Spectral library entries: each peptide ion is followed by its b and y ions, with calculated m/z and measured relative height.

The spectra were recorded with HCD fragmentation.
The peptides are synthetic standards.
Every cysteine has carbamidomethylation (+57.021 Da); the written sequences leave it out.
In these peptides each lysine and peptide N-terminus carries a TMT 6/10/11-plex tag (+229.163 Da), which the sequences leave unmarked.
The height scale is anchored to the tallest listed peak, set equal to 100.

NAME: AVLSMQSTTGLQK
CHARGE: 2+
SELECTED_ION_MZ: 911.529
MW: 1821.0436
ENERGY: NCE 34
No.,mass,I(rel),annotation
1,301.2073,77,b1
2,376.2757,65,y1
3,400.2757,100,b2
4,504.3343,37,y2
5,513.3598,71,b3
6,600.3918,55,b4
7,617.4184,12,y3
8,674.4398,36,y4
9,731.4323,30,b5
10,775.4875,27,y5
11,859.4909,31,b6
12,876.5352,19,y6
13,946.5229,17,b7
14,963.5672,45,y7
15,1047.5706,11,b8
16,1091.6259,22,y8
17,1148.6183,8,b9
18,1205.6398,11,b10
19,1222.6663,17,y9
20,1309.6984,36,y10
21,1318.7238,13,b11
22,1422.7823,26,y11
23,1446.7823,9,b12
24,1521.8508,8,y12

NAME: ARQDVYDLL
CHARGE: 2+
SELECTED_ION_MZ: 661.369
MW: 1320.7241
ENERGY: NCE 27
No.,mass,I(rel),annotation
1,132.1019,1,y1
2,245.1860,4,y2
3,350.7006,17,b4++
4,400.2348,5,b5++
5,481.7665,6,b6++
6,539.2800,100,b7++
7,595.8220,48,b8++
8,700.3940,2,b4
9,799.4623,2,b5
10,962.5257,1,b6
11,1077.5526,2,b7

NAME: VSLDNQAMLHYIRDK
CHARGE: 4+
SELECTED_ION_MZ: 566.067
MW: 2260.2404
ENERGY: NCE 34
No.,mass,I(rel),annotation
1,329.2386,8,b1
2,354.2082,15,y6+++
3,376.2757,31,y1
4,416.2707,31,b2
5,462.2792,15,y5++
6,529.3547,38,b3
7,530.8087,62,y6++
8,587.3507,62,y7++
9,644.3817,62,b4
10,652.8710,100,y8++
11,688.3895,85,y9++
12,758.4246,23,b5

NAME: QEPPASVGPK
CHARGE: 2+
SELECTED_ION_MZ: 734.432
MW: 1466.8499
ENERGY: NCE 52
No.,mass,I(rel),annotation
1,358.2288,100,b1
2,376.2757,30,y1
3,394.2474,1,y6++
4,473.3285,31,y2
5,487.2714,39,b2
6,530.3500,36,y3
7,584.3242,10,b3
8,629.4184,6,y4
9,681.3769,1,b4
10,716.4504,4,y5
11,752.4140,2,b5
12,787.4875,2,y6
13,839.4460,1,b6
14,884.5403,3,y7

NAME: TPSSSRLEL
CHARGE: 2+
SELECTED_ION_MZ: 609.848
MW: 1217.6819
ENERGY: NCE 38
No.,mass,I(rel),annotation
1,132.1019,6,y1
2,261.1445,4,y2
3,331.2179,95,b1
4,374.2286,2,y3
5,423.2375,42,b6++
6,444.7429,4,y8++
7,479.7796,7,b7++
8,544.3009,38,b8++
9,602.3347,21,b4
10,617.3617,4,y5
11,689.3668,9,b5
12,704.3937,4,y6
13,791.4258,8,y7
14,888.4785,100,y8

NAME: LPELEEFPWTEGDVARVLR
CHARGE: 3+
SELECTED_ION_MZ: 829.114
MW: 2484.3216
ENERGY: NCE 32
No.,mass,I(rel),annotation
1,175.1190,38,y1
2,343.2543,100,b1
3,357.2427,75,y6++
4,443.2669,25,y8++
5,699.8781,25,y12++
6,773.4122,25,y13++
7,811.4763,12,b5
8,940.5189,38,b6
9,1072.0446,75,y18++
10,1087.5873,25,b7

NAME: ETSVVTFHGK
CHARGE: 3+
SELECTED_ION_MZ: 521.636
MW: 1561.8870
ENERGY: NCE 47
No.,mass,I(rel),annotation
1,285.6817,24,y3++
2,359.2128,19,b1
3,376.2757,22,y1
4,433.2972,100,y2
5,460.2605,21,b2
6,547.2925,85,b3
7,570.3561,21,y3
8,646.3609,55,b4
9,717.4245,7,y4
10,745.4293,20,b5
11,818.4722,4,y5
12,846.4770,5,b6

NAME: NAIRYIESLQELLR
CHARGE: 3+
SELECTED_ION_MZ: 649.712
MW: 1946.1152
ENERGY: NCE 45
No.,mass,I(rel),annotation
1,175.1190,100,y1
2,288.2030,8,y2
3,342.7213,23,b4++
4,344.2131,25,b1
5,401.2871,30,y3
6,415.2502,73,b2
7,480.7950,5,b6++
8,528.3343,28,b3
9,530.3297,9,y4
10,545.3163,26,b7++
11,588.8323,47,b8++
12,645.3744,23,b9++
13,658.3882,12,y5
14,709.4037,29,b10++
15,710.4014,10,y11++
16,771.4723,10,y6
17,773.9250,13,b11++
18,802.4620,11,y13++
19,830.4670,29,b12++
20,858.5043,32,y7
21,987.5469,34,y8
22,1100.6310,16,y9
23,1263.6943,19,y10
24,1289.7415,8,b9

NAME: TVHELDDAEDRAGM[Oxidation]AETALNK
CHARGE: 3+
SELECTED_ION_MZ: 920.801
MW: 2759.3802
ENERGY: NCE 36
No.,mass,I(rel),annotation
1,331.2179,94,b1
2,376.2757,63,y1
3,430.2863,82,b2
4,490.3187,60,y2
5,520.2665,16,b7++
6,567.3452,60,b3
7,603.4027,47,y3
8,674.4398,63,y4
9,696.3878,90,b4
10,703.8848,31,y11++
11,755.8704,15,b11++
12,761.3983,21,y12++
13,775.4875,58,y5
14,809.4719,21,b5
15,861.4381,39,y14++
16,904.5301,34,y6
17,918.9516,16,y15++
18,924.4988,85,b6
19,975.5672,34,y7
20,1033.0071,13,y17++
21,1039.5258,100,b7
22,1097.5284,10,y18++
23,1110.5629,16,b8
24,1166.0579,16,y19++
25,1239.6055,29,b9
26,1250.6613,11,y10
27,1354.6324,44,b10

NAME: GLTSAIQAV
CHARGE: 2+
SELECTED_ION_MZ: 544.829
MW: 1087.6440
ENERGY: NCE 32
No.,mass,I(rel),annotation
1,118.0863,7,y1
2,189.1234,15,y2
3,317.1819,3,y3
4,400.2757,2,b2
5,501.3234,3,b3
6,588.3555,13,b4
7,659.3926,100,b5
8,772.4766,46,b6
9,900.5352,16,b7
10,971.5723,2,b8

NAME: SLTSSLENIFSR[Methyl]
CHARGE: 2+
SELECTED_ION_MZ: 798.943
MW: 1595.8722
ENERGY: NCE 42
No.,mass,I(rel),annotation
1,189.1346,92,y1
2,276.1666,14,y2
3,317.2022,100,b1
4,423.2350,11,y3
5,430.2863,38,b2
6,531.3340,31,b3
7,536.3191,8,y4
8,618.3660,26,b4
9,650.3621,29,y5
10,705.3980,59,b5
11,779.4046,7,y6
12,818.4821,31,b6
13,892.4887,6,y7
14,947.5247,39,b7
15,979.5207,6,y8
16,1061.5676,38,b8
17,1066.5527,14,y9
18,1167.6005,12,y10
19,1174.6517,4,b9
20,1280.6844,8,y11

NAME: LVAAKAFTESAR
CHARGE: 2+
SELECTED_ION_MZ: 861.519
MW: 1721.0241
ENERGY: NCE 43
No.,mass,I(rel),annotation
1,175.1190,46,y1
2,246.1561,9,y2
3,333.1881,27,y3
4,343.2543,100,b1
5,442.3227,57,b2
6,462.2307,5,y4
7,506.8496,3,b6++
8,513.3598,48,b3
9,563.2784,6,y5
10,580.3838,3,b7++
11,584.3969,26,b4
12,630.9077,2,b8++
13,695.4290,2,b9++
14,710.3468,5,y6
15,781.3839,8,y7
16,941.6548,6,b5
17,1012.6919,1,b6
18,1138.6418,2,y8
19,1209.6790,4,y9
20,1280.7161,6,y10
21,1379.7844,4,y11

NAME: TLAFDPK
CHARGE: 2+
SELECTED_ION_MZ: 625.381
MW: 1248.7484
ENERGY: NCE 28
No.,mass,I(rel),annotation
1,331.2179,7,b1
2,376.2757,2,y1
3,444.3019,6,b2
4,473.3285,100,y2
5,515.3391,6,b3
6,588.3555,2,y3
7,662.4075,1,b4
8,735.4238,1,y4
9,777.4344,26,b5
10,806.4610,1,y5
11,919.5450,1,y6

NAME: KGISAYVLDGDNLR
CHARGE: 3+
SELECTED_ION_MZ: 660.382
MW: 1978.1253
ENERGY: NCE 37
No.,mass,I(rel),annotation
1,175.1190,40,y1
2,288.2030,7,y2
3,294.2177,8,b1++
4,322.7284,19,b2++
5,379.2704,31,b3++
6,402.2459,68,y3
7,422.7865,49,b4++
8,458.3050,72,b5++
9,517.2729,2,y4
10,539.8367,100,b6++
11,574.2944,71,y5
12,587.4281,3,b1
13,589.3709,57,b7++
14,644.4496,2,b2
15,645.9129,15,b8++
16,689.3213,19,y6
17,703.4264,31,b9++
18,731.9371,2,b10++
19,757.5336,2,b3
20,789.4506,17,b11++
21,802.4053,21,y7
22,844.5657,2,b4
23,846.4720,6,b12++
24,901.4738,10,y8
25,903.0141,3,b13++
26,915.6028,4,b5
27,1064.5371,6,y9
28,1078.6661,4,b6
29,1135.5742,3,y10
30,1177.7345,2,b7
31,1222.6062,4,y11
32,1392.7118,1,y13